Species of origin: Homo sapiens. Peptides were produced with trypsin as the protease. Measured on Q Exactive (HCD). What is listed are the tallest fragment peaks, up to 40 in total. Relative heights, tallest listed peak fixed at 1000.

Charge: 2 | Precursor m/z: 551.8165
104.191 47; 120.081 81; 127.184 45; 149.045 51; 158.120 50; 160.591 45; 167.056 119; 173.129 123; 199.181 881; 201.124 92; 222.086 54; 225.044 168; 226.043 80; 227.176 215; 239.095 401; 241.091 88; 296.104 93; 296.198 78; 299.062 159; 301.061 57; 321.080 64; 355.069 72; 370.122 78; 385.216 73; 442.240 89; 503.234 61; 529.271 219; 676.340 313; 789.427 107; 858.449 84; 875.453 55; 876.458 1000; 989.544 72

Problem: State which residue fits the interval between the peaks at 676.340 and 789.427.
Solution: Gap 113.087: leucine or isoleucine (L/I), residue mass 113.084.

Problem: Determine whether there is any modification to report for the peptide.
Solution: Yes, it carries a heavy SILAC label on K10.

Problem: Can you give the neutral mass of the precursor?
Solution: 1101.618 Da. Working: subtract the proton mass 1.00728 from the m/z, then multiply by 2.

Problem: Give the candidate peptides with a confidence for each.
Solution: IISIFSGTEK(+8.01), high

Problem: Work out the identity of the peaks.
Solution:
120.081: immonium F
173.129: internal IS-CO
199.181: a2
201.124: internal IS
227.176: b2
296.198: b3-H2O
385.216: y3
442.240: y4
529.271: y5
676.340: y6
789.427: y7
858.449: y8-H2O
876.458: y8
989.544: y9